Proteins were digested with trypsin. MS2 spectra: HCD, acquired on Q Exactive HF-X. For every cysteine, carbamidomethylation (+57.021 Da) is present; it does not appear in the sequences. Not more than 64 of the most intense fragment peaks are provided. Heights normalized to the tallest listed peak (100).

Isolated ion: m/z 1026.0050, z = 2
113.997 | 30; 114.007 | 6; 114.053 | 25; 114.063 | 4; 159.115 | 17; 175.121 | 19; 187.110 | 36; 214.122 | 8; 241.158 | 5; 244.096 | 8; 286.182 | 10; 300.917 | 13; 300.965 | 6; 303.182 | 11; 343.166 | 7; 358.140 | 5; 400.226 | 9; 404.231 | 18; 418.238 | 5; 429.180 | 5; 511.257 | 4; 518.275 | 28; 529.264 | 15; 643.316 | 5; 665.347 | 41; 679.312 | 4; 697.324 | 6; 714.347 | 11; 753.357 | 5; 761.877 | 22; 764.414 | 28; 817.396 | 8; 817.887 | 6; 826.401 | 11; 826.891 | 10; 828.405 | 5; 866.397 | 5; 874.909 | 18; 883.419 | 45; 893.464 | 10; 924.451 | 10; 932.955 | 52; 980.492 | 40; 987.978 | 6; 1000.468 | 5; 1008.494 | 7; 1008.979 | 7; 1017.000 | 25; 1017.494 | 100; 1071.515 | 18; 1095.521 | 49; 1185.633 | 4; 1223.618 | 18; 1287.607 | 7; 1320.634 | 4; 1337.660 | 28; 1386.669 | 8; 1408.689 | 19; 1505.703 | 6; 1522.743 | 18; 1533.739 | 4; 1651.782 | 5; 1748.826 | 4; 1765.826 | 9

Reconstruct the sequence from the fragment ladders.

The precursor ion (m/z 1026.0050, charge 2+) has a neutral mass of 2049.995 Da.

Beginning at water plus a proton (19.018), read the y ions from the C-terminus:
y1 175.121: +156.103 = R
y2 303.182: +128.061 = Q
y3 404.231: +101.049 = T
y4 518.275: +114.044 = N
y5 665.347: +147.072 = F
y6 764.414: +99.067 = V
y7 893.464: +129.050 = E
y8 980.492: +87.028 = S
y9 1095.521: +115.029 = D
y10 1223.618: +128.097 = K
y11 1337.660: +114.042 = N
y12 1408.689: +71.029 = A
y13 1522.743: +114.054 = N
y14 1651.782: +129.039 = E
y15 1765.826: +114.044 = N
MH+ exceeds the last y ion by 285.18, corresponding to a gap of unknown composition

The b-ion series, read from the N-terminus, with a start of 1.007 (one proton):
b2 187.110: +186.103 = a gap (could be S + V, in either order)
b3 286.182: +99.072 = V
b4 400.226: +114.044 = N
b5 529.264: +129.038 = E
b6 643.316: +114.052 = N
b7 714.347: +71.031 = A
b8 828.405: +114.058 = N
b10 1071.515: +243.110 = a gap (could be D + K, or G + W, in either order)
b12 1287.607: +216.092 = a gap (could be D + T, or E + S, in either order)
b13 1386.669: +99.062 = V
b14 1533.739: +147.070 = F
b16 1748.826: +215.087 = a gap (could be N + T, or Q + S, in either order)
The gap from the last b ion to the whole peptide (MH+, less water) is 284.17, which corresponds to a gap (could be Q + R, in either order)

The steps fix [186.103]VNENANKDSEVFNTQR, where a mass stands for residues that they leave open.

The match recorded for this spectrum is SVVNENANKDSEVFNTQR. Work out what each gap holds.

Gap 186.103 -> SV (186.100)
The whole peptide comes to 2049.972 Da, against 2049.995 measured.

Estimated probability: 99%
Peak assignments:
159.115	a2
175.121	y1
187.110	b2
214.122	VN internal
244.096	NE internal
286.182	b3
303.182	y2
343.166	VNE internal
358.140	NEN internal
400.226	b4
404.231	y3
429.180	NENA internal
511.257	b5-H2O
518.275	y4
529.264	b5
643.316	b6
665.347	y5
697.324	b7-NH3
714.347	b7
753.357	y13-NH3++
761.877	y13++
764.414	y6
817.396	y14-H2O++
817.887	y14-NH3++
826.401	y14++
828.405	b8
866.397	b16-NH3++
874.909	b16++
883.419	y15++
893.464	y7
924.451	y16-NH3++
932.955	y16++
980.492	y8
1017.000	prec-H2O++
1017.494	prec-NH3++
1071.515	b10
1095.521	y9
1223.618	y10
1287.607	b12
1320.634	y11-NH3
1337.660	y11
1386.669	b13
1408.689	y12
1505.703	y13-NH3
1522.743	y13
1533.739	b14
1651.782	y14
1748.826	b16
1765.826	y15